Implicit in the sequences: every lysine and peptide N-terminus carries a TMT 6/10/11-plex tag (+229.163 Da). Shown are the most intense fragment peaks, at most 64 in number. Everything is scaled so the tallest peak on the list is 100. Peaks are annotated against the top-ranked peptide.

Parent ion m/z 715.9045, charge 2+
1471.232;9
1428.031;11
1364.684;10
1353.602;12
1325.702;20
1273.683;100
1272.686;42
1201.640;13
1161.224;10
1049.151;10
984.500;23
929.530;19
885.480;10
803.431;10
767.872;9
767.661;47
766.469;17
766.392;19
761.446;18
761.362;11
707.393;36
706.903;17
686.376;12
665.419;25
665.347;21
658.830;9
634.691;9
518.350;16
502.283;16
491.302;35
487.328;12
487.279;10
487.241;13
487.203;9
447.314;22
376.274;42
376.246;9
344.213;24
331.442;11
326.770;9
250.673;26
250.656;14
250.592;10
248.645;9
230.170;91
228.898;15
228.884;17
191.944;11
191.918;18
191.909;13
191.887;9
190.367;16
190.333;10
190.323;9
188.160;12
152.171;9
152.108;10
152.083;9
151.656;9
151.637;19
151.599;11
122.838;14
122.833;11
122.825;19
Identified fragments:
230.17	whole tag
344.21	b_1
376.27	y_1
447.31	y_2
502.28	b_3
518.35	y_3
665.35	b_4
665.42	y_4
706.90	prec-H2O^2
707.39	prec-NH3^2
766.39	b_5
766.47	y_5
929.53	y_6
984.50	b_7
Candidate: NGTYTFAAK
Confidence in the match: very strong
Close rivals: n/a
Formula: C60[13C]8H105N13[15N]2O18 | Bond coverage: 7 of 8 | Protein: DUF956 domain-containing protein (BWR10_13885, A0A171J5C8) | Location: 77-85 | Species: Lacticaseibacillus rhamnosus | Precursor neutral mass: 1429.794 Da | Stretches of unproven order: G2-T3

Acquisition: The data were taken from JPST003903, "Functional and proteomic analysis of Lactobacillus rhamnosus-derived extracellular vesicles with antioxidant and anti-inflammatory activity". Sample from Lacticaseibacillus rhamnosus. The study compares the proteomes of naturally secreted extracellular vesicles (EVs) and artificially generated cell-derived vesicles (CDVs) from a water kefir isolate of Lactobacillus rhamnosus. The vesicle types were also compared in antioxidant and anti-inflammatory cell assays. Six samples were TMT 6-plex labelled and pooled into one LC-MS/MS run. Sample details: strain: BS-Pro-8 (KCTC 15876BP); material: bacterial vesicles (extracellular vesicles and cell-derived vesicles, pooled); method: TMT 6-plex, nano-LC C18, Orbitrap Exploris 480; tmt channels: extracellular vesicles and cell-derived vesicles. Protease for the digest: trypsin. Ion dissociation was performed by HCD.